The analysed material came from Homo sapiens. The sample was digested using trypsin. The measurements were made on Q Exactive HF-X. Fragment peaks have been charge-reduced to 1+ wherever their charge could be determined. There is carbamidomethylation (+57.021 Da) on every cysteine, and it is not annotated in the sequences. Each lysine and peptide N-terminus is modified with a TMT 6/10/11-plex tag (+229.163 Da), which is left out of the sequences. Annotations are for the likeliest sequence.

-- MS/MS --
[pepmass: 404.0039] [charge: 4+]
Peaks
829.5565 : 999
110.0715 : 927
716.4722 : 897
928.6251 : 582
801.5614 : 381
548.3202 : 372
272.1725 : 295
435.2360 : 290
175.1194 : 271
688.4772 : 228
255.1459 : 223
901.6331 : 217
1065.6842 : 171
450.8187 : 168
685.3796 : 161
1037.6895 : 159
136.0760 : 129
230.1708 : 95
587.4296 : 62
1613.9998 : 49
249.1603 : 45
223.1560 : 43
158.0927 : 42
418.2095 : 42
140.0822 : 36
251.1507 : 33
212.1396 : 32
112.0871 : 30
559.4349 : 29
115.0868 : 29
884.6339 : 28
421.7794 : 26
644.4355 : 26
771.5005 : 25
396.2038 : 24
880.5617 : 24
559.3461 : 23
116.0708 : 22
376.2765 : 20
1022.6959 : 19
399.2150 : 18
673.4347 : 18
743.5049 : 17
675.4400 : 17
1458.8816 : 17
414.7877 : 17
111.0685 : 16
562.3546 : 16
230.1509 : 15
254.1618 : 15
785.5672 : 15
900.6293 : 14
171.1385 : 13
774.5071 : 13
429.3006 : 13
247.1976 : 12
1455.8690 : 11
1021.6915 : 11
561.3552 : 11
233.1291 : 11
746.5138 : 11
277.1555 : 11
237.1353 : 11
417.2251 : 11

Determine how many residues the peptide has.
Length: 9 residues.

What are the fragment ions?
y1 175.1194
y2 272.1725
y3 435.2360
y4 548.3202
y5 685.3796
b1 587.4296
b2 716.4722
b3 829.5565
b4 928.6251
b5 1065.6842
y1-NH3 158.0927
y2-H2O 254.1618
y2-NH3 255.1459
y3-H2O 417.2251
y3-NH3 418.2095
a1 559.4349
a2 688.4772
a3 801.5614
a4 900.6293
a5 1037.6895
int. HL-CO 223.1560
int. VH 237.1353
int. LY-CO 249.1603
int. HL 251.1507
int. LY 277.1555
immonium H 110.0715
immonium R-NH3 112.0871
immonium Y 136.0760
tag ion 230.1708

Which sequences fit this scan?
KELVHLYPR
Assignment confidence: 99%

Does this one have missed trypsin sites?
The count is 1, after K1.

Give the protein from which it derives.
Serine--tRNA ligase, mitochondrial (SARS2, Q9NP81), residues 147 to 155.

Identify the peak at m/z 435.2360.
The signal at m/z 435.2360 corresponds to y3, namely the last 3 residues (YPR), charge 1+.

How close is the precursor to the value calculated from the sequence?
The calculated m/z is 404.0039, so the error is -0.1 ppm.